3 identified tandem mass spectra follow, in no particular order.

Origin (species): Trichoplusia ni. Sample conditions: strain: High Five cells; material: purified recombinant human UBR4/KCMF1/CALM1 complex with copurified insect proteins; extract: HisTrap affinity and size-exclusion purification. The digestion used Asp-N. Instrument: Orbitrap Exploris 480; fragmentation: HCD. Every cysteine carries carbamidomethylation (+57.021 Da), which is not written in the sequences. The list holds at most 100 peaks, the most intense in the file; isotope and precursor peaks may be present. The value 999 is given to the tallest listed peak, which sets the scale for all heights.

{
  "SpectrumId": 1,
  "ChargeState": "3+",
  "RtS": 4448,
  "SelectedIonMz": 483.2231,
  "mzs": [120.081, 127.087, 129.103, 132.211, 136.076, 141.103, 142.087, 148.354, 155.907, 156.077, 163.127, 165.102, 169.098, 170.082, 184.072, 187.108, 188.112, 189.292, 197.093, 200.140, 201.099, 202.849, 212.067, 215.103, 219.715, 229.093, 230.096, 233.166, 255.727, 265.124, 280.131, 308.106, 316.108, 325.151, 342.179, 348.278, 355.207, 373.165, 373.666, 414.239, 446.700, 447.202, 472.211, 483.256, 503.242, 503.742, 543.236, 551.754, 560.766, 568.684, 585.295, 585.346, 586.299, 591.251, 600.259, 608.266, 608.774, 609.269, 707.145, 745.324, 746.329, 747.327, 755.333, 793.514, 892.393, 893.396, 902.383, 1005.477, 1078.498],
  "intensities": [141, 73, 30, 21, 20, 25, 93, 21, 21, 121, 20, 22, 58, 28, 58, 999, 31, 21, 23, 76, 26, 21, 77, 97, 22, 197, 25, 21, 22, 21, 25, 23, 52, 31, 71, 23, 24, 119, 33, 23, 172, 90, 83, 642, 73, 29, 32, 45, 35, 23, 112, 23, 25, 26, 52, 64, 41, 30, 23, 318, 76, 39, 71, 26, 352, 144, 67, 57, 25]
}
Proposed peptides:
* DVNNLFCLRCH | 99%
Peaks accounted for: 120.081 = F immonium | 156.077 = y1 | 187.108 = a2 | 188.112 = a2 M+1 | 197.093 = b2-H2O | 201.099 = int NN-CO | 215.103 = b2 | 229.093 = int NN | 230.096 = int NN M+1 | 308.106 = int FC | 316.108 = y2 | 342.179 = int NNL | 373.165 = y5++ | 373.666 = y5++ M+1 | 446.700 = y6++ | 447.202 = y6++ M+1 | 472.211 = y3 | 503.242 = y7++ | 503.742 = y7++ M+1 | 551.754 = y8-NH3++ | 585.295 = y4 | 586.299 = y4 M+1 | 745.324 = y5 | 746.329 = y5 M+1 | 747.327 = y5 M+2 | 892.393 = y6 | 893.396 = y6 M+1 | 1005.477 = y7

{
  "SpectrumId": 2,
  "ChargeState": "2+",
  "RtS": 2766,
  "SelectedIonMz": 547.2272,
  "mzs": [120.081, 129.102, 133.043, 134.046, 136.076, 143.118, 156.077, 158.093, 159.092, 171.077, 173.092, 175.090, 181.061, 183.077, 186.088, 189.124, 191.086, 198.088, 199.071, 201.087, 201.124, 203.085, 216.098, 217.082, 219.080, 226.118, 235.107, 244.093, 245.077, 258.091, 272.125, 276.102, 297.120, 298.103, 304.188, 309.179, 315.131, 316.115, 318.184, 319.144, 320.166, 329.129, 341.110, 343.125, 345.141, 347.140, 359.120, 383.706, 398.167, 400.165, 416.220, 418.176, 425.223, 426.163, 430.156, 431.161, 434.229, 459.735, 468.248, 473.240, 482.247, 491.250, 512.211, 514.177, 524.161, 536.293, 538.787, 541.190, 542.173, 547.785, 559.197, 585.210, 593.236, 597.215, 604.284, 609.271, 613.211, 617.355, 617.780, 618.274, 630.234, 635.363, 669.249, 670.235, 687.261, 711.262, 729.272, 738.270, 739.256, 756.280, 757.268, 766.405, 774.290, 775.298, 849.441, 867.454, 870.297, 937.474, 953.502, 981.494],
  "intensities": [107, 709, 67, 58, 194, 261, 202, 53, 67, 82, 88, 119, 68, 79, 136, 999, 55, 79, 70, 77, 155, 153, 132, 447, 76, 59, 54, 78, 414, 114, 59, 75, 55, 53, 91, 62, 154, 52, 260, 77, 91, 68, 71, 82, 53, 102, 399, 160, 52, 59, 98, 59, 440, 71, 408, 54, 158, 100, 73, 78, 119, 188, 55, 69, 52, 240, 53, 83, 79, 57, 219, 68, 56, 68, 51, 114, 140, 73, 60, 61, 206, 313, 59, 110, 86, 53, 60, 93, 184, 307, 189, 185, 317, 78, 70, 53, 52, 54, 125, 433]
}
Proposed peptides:
* DENAEAGSMAV | 99%
Peaks accounted for: 189.124 = y2 | 198.088 = int AGS-H2O | 216.098 = int AGS | 217.082 = a2 | 245.077 = b2 | 258.091 = int GSM-H2O | 272.125 = int AEA | 276.102 = int GSM | 297.120 = int ENA-H2O | 315.131 = int ENA | 320.166 = y3 | 341.110 = b3-H2O | 345.141 = int EAGS | 347.140 = int AGSM | 359.120 = b3 | 430.156 = b4 | 431.161 = b4 M+1 | 541.190 = b5-H2O | 542.173 = b5-NH3 | 559.197 = b5 | 613.211 = b6-NH3 | 630.234 = b6 | 669.249 = b7-H2O | 670.235 = b7-NH3 | 687.261 = b7 | 756.280 = b8-H2O | 757.268 = b8-NH3 | 774.290 = b8 | 775.298 = b8 M+1

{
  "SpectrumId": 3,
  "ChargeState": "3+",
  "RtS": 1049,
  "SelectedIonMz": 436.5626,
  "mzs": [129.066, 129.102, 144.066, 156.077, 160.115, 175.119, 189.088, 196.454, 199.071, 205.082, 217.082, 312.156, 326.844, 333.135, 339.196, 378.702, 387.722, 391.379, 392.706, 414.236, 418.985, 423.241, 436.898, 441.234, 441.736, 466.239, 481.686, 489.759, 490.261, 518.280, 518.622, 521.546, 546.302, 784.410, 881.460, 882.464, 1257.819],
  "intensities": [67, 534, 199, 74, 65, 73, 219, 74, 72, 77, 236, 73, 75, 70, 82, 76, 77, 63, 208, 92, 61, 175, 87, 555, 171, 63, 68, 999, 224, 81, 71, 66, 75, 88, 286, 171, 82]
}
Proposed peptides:
* DTLPPHRASKAD | 90%
Peaks accounted for: 189.088 = a2 | 199.071 = b2-H2O | 205.082 = y2 | 217.082 = b2 | 312.156 = b3-H2O | 326.844 = y9+++ | 392.706 = y7++ | 441.234 = y8++ | 441.736 = y8++ M+1 | 489.759 = y9++ | 490.261 = y9++ M+1 | 546.302 = y10++ | 784.410 = y7 | 881.460 = y8 | 882.464 = y8 M+1